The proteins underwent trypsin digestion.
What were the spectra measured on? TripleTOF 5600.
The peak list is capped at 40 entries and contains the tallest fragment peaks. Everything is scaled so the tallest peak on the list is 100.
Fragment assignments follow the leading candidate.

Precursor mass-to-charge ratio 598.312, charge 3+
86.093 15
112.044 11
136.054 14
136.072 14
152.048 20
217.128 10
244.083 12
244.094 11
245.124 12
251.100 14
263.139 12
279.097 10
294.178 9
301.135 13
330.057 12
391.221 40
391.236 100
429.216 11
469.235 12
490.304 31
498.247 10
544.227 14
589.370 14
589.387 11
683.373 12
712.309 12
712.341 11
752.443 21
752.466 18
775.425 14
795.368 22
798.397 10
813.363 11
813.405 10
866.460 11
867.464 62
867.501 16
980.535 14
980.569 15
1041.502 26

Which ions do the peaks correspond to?
391.24 [y3]; 867.46 [y7]; 490.30 [y4]; 1041.50 [b10]; 795.37 [b8-H2O]; 752.44 [y6]; 544.23 [b5]; 589.37 [y5]; 775.43 [y14^2]; 980.54 [y8]; 263.14 [int. YV]; 244.09 [b2]; 429.22 [b4]; 813.36 [b8]; 279.10 [int. DY]; 294.18 [y2]

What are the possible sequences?
DQGKDPATLDYVVPFK
Assignment confidence: 99%

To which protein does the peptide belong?
Glucose-6-phosphate isomerase (pgi, P0A6T2), residues 446 to 461.